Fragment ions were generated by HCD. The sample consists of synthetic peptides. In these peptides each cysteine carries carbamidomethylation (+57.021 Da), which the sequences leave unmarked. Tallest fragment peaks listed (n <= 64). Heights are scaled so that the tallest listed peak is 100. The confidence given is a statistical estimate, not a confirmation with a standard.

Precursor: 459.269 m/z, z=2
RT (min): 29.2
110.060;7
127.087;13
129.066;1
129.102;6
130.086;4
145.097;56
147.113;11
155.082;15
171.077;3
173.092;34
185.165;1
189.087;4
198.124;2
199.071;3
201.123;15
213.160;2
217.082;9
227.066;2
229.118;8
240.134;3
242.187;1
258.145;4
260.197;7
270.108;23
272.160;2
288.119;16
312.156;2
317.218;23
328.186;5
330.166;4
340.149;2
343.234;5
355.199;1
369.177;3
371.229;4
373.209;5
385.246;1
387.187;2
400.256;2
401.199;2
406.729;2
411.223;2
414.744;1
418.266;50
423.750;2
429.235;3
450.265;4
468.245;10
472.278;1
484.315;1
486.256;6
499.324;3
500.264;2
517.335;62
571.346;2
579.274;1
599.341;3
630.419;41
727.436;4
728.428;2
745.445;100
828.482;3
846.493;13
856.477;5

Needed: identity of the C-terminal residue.
Lysine, K.

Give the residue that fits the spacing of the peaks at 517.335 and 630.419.
It works out to 113.084, which fits leucine or isoleucine (L/I) (residue mass 113.084).

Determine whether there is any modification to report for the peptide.
Nope.

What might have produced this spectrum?
1. ATDIVTGLK, probability 0.99

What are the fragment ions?
147.113  y1+
260.197  y2+
317.218  y3+
418.266  y4+
517.335  y5+
630.419  y6+
745.445  y7+
846.493  y8+
423.750  y8++
173.092  b2+
288.119  b3+
401.199  b4+
129.102  y1-H2O+
130.086  y1-NH3+
242.187  y2-H2O+
400.256  y4-H2O+
201.123  y4-NH3++
499.324  y5-H2O+
727.436  y7-H2O+
828.482  y8-H2O+
414.744  y8-H2O++
155.082  b2-H2O+
270.108  b3-H2O+
145.097  a2+
373.209  a4+
450.265  parent-H2O++
185.165  int(IV-CO)
189.087  int(TD-CO)
199.071  int(TD-H2O)
213.160  int(IV)
217.082  int(TD)
229.118  int(DI)
240.134  int(VTG-H2O)
258.145  int(VTG)
272.160  int(TGL)
312.156  int(TDI-H2O)
328.186  int(DIV)
330.166  int(TDI)
371.229  int(IVTG)
429.235  int(TDIV)

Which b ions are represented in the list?
b2, b3 and b4.

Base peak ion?
The signal at m/z 745.445 corresponds to y7+, namely the last 7 residues (DIVTGLK), charge 1+.

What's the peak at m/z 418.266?
m/z 418.266 is labelled y4+, which refers to the last 4 residues (TGLK), charge 1+.

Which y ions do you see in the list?
y1, y2, y3, y4, y5, y6, y7 and y8.